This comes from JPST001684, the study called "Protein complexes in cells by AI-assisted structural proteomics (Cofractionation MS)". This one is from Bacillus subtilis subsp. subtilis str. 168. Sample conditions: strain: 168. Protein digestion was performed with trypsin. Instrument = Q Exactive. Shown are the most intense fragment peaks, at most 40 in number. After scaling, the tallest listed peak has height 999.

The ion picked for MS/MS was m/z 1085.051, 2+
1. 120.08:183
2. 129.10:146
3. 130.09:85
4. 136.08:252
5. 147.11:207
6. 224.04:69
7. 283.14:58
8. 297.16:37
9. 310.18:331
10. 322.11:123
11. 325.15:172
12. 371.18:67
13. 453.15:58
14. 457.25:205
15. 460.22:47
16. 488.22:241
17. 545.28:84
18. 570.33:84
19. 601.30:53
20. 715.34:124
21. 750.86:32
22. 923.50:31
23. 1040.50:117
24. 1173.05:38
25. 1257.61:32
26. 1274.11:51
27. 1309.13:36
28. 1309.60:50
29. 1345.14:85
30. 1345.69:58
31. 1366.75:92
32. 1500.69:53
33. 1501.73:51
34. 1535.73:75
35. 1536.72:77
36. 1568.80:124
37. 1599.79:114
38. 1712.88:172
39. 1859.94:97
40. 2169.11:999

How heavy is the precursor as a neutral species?
M = (m/z − 1.00728) × 2 = 2168.087 Da.

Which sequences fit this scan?
(pyro)-QNVYLSDLANRNEVLFYK [99%]

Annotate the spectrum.
147.11 (y1); 310.18 (y2); 457.25 (y3); 570.33 (y4); 1366.75 (y11); 1568.80 (y13); 325.15 (b3); 488.22 (b4); 601.30 (b5); 1257.61 (b11); 1500.69 (b13); 750.86 (b13^2+); 1599.79 (b14); 1712.88 (b15); 1859.94 (b16); 129.10 (y1-H2O); 130.09 (y1-NH3); 297.16 (a3); 460.22 (a4); 2169.11 (prec); 120.08 (immonium F); 136.08 (immonium Y)

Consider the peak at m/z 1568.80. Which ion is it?
The ion at m/z 1568.80 is y13, corresponding to the last 13 residues (SDLANRNEVLFYK), charge 1+.